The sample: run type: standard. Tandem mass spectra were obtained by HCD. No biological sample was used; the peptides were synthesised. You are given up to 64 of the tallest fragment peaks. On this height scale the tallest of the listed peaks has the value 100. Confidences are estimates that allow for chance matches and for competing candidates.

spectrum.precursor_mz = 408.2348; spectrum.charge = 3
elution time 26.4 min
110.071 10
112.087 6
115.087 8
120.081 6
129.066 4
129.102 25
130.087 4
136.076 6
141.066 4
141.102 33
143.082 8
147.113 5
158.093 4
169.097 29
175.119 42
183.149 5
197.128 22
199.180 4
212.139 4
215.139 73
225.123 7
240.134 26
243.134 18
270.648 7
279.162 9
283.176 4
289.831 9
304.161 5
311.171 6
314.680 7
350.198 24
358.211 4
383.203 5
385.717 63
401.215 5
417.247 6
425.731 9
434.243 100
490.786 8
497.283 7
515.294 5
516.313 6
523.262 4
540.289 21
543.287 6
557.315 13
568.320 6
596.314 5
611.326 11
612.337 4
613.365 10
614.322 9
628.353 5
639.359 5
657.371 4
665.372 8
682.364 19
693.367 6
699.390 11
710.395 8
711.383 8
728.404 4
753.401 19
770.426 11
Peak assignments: 175.119 (y(1)) | 304.161 (y(2)) | 557.315 (y(4)) | 279.162 (y(4)++) | 628.353 (y(5)) | 314.680 (y(5)++) | 699.390 (y(6)) | 350.198 (y(6)++) | 770.426 (y(7)) | 385.717 (y(7)++) | 434.243 (y(8)++) | 289.831 (y(8)+++) | 490.786 (y(9)++) | 243.134 (b(2)) | 158.093 (y(1)-NH3) | 540.289 (y(4)-NH3) | 270.648 (y(4)-NH3++) | 611.326 (y(5)-NH3) | 682.364 (y(6)-NH3) | 753.401 (y(7)-NH3) | 425.731 (y(8)-NH3++) | 225.123 (b(2)-H2O) | 215.139 (a(2)) | 115.087 (int AA-CO) | 141.102 (int PA-CO) | 143.082 (int AA) | 169.097 (int PA) | 240.134 (int PAA) | 311.171 (int PAAA) | 383.203 (int PRE) | 112.087 (imm. R-NH3)
Call: ELLPAAAPRER
How sure: 0.99
Competing matches: none
Mods: none | Error: -0.3 ppm | Share of listed intensity explained: 73% | Bond coverage: 8 of 10 | Neutral mass: 1221.683 Da | Residues whose order the peaks leave open: E1-L2, P8-R9